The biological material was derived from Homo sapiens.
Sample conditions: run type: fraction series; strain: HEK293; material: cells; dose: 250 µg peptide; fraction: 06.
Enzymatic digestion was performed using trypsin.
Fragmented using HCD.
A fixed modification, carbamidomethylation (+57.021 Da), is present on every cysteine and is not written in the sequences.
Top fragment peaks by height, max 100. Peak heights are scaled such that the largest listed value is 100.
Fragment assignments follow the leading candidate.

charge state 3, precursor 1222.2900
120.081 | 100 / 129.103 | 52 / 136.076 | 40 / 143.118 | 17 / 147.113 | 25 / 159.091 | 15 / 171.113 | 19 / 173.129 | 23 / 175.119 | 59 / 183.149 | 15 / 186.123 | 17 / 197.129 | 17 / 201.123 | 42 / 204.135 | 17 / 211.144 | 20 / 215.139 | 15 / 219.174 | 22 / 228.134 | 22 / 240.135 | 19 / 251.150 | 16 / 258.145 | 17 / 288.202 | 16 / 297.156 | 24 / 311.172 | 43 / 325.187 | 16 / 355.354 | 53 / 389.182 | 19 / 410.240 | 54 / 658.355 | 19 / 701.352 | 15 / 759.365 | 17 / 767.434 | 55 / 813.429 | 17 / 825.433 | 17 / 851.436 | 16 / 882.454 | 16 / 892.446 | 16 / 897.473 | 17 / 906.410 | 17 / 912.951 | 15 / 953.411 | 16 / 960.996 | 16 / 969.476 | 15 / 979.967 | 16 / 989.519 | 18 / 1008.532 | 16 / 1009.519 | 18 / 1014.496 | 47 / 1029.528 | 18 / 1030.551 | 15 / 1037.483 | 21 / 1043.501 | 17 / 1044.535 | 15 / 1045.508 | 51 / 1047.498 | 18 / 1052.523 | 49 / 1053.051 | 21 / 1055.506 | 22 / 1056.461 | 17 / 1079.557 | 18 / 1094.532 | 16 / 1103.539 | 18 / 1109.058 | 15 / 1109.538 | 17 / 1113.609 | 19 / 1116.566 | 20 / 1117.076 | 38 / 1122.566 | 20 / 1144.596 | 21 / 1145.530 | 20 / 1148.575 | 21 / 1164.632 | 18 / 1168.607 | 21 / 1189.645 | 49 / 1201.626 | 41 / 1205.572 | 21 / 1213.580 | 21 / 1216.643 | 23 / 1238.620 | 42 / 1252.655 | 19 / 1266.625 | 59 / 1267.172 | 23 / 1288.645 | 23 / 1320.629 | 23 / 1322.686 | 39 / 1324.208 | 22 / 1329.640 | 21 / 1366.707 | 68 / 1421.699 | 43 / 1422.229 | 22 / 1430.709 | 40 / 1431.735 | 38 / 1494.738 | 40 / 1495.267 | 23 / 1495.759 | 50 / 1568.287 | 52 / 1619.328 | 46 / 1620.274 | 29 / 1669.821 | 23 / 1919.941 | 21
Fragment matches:
| m/z | ion |
|---|---|
| 120.08 | immonium F |
| 1366.71 | y11-NH3 |
| 767.43 | y6 |
| 410.24 | b5-H2O |
| 1568.29 | y27++ |
| 129.10 | y1-H2O |
| 311.17 | b4-H2O |
| 1421.70 | y25-NH3++ |
| 1201.63 | y21++ |
| 1494.74 | y26++ |
| 1322.69 | y23++ |
| 1117.08 | y19++ M+1 |
| 147.11 | y1 |
| 228.13 | b3 |
| 1919.94 | y16 |
| 1116.57 | y19++ |
| 658.36 | b7-H2O |
| 240.14 | int GTV-H2O |
| 171.11 | b2 |
| 1029.53 | y8 |
| 143.12 | a2 |
| 258.15 | int GTV |
| 851.44 | y14++ |
| 1008.53 | y17-NH3++ |
| 882.45 | y7 |
Peptide call: GIGTVTFEQSIEAVQAISMFNGQLLFDRPMHVK picked at isotope +1 [35%]; or GIGTVTFEQSIEAVQAISMFN(deam)GQLLFDRPMHVK [20%]; or GIGTVTFEQ(deam)SIEAVQAISMFNGQLLFDRPMHVK [15%]; or GIGTVTFEQSIEAVQ(deam)AISMFNGQLLFDRPMHVK [10%]
Source protein: Heterogeneous nuclear ribonucleoprotein M (HNRNPM, P52272)
Position in protein: 245-277
Species: Homo sapiens